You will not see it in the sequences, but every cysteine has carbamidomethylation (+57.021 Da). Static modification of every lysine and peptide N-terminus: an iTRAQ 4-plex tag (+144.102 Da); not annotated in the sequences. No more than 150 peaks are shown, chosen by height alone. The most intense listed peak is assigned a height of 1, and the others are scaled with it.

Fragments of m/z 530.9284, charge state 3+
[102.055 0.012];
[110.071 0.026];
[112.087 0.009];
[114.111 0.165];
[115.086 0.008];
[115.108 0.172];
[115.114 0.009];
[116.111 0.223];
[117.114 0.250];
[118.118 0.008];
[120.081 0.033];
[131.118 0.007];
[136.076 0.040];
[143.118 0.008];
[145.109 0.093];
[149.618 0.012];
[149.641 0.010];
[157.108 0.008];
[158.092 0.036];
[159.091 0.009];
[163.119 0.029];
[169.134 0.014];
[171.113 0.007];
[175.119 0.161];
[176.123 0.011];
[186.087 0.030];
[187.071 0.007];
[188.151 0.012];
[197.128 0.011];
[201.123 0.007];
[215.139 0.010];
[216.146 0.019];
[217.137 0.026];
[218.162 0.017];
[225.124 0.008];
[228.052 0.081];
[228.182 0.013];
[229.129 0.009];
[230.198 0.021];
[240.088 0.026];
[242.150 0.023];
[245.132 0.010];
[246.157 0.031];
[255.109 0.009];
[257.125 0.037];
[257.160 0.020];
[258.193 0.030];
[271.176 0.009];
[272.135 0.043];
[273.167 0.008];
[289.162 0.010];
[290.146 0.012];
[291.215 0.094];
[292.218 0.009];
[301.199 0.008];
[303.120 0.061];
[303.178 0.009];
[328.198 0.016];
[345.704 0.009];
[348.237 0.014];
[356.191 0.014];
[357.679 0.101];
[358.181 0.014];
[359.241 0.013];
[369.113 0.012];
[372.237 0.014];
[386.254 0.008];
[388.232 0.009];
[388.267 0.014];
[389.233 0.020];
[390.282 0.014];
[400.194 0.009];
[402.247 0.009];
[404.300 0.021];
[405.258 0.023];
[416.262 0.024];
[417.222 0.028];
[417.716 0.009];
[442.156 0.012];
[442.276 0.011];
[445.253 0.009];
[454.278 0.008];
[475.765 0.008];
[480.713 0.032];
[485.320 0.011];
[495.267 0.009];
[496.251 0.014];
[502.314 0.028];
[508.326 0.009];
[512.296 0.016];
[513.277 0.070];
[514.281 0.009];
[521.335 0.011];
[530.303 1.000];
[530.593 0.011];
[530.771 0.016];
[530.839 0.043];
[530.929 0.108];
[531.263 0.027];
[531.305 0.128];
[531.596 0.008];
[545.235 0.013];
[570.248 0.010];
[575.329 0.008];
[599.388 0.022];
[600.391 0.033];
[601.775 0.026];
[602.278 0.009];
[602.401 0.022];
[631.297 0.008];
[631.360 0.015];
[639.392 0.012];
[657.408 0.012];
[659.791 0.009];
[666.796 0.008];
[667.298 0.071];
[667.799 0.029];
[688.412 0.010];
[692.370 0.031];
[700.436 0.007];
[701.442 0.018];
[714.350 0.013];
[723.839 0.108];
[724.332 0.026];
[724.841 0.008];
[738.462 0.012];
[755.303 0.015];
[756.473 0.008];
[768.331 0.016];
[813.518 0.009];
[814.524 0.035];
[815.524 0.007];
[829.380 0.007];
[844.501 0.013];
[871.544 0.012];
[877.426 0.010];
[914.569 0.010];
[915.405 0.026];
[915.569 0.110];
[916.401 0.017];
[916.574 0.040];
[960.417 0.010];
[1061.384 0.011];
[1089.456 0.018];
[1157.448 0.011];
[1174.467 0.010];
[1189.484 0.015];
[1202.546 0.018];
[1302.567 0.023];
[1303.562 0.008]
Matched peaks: {"291.215": "y1+ +K", "405.258": "y2+ +N", "714.350": "y5+ +GTE(na)", "357.679": "y5++", "829.380": "y6+ +D", "960.417": "y7+ +M", "480.713": "y7++", "1089.456": "y8+ +E", "545.235": "y8++", "1202.546": "y9+ +I", "601.775": "y9++", "667.298": "y10++ +M", "258.193": "b1+ +L", "389.233": "b2+ +M", "502.314": "b3+ +I", "631.360": "b4+ +E", "877.426": "b6+ +MD", "388.232": "y2-NH3+", "230.198": "a1+", "530.929": "prec+++", "102.055": "immonium E", "145.109": "whole tag", "114.111": "reporter ion", "115.108": "reporter ion", "115.114": "reporter ion", "116.111": "reporter ion", "117.114": "reporter ion", "118.118": "reporter ion isotope", "292.218": "y1+ isotope", "358.181": "y5++ isotope", "531.263": "prec+++ isotope", "531.596": "prec+++ 2nd isotope", "602.278": "y9++ isotope", "667.799": "y10++ isotope"}
Suggested sequence: LMIEMDGTENK and a sodium ion in place of a proton (+21.982 Da), position not fixed by the fragments (0.90)
Precursor neutral mass: 1589.763 Da

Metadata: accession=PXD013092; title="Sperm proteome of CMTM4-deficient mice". The origin of the sample is Mus musculus. Conditions of this sample: material: sperm; itraq mix: Cmtm4 knockout and wild type. The digestion used trypsin. The experiment used Q Exactive as its mass spectrometer.